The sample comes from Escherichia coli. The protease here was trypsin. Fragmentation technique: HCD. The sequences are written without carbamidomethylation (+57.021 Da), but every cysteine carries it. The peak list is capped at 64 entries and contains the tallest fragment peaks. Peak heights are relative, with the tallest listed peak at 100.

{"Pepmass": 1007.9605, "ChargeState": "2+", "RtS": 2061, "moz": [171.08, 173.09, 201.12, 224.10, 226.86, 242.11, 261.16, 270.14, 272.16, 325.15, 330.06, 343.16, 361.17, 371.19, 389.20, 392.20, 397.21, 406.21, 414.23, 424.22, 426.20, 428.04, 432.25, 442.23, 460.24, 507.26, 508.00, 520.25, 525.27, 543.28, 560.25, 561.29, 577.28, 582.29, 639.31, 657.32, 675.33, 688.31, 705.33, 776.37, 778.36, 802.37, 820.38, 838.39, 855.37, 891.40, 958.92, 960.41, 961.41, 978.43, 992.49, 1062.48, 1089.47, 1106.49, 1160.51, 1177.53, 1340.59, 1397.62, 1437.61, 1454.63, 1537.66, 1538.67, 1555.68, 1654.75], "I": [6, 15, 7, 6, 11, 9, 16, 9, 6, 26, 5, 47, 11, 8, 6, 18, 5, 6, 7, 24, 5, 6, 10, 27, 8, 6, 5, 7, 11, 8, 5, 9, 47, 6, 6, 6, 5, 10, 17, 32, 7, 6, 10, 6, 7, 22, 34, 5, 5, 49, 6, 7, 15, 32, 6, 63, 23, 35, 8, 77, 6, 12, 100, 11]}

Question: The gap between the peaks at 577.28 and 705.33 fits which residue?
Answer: The gap amounts to 128.05; the matching residue is glutamine (Q) at residue mass 128.06.

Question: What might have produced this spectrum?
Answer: ATSTVTGGYAQSDAQGQMNK - 99%

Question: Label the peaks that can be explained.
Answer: y2 261.16 | y3 392.20 | y4 520.25 | y5 577.28 | y6 705.33 | y7 776.37 | y8 891.40 | y9 978.43 | y10 1106.49 | y11 1177.53 | y12 1340.59 | y13 1397.62 | y14 1454.63 | y15 1555.68 | y16 1654.75 | b2 173.09 | b4 361.17 | b5 460.24 | b6 561.29 | b8 675.33 | b9 838.39 | y5-NH3 560.25 | y6-NH3 688.31 | y9-H2O 960.41 | y9-NH3 961.41 | y10-NH3 1089.47 | y11-NH3 1160.51 | y14-NH3 1437.61 | y15-H2O 1537.66 | y15-NH3 1538.67 | b3-H2O 242.11 | b4-H2O 343.16 | b5-H2O 442.23 | b6-H2O 543.28 | b8-H2O 657.32 | b9-H2O 820.38 | a5 432.25 | internal TV 201.12 | internal TSTV 389.20

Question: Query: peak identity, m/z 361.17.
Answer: Peak at m/z 361.17, assigned b4: the first 4 residues (ATST), charge 1+.

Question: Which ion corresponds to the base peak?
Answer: m/z 1555.68 = y15; the last 15 residues (TGGYAQSDAQGQMNK), charge 1+.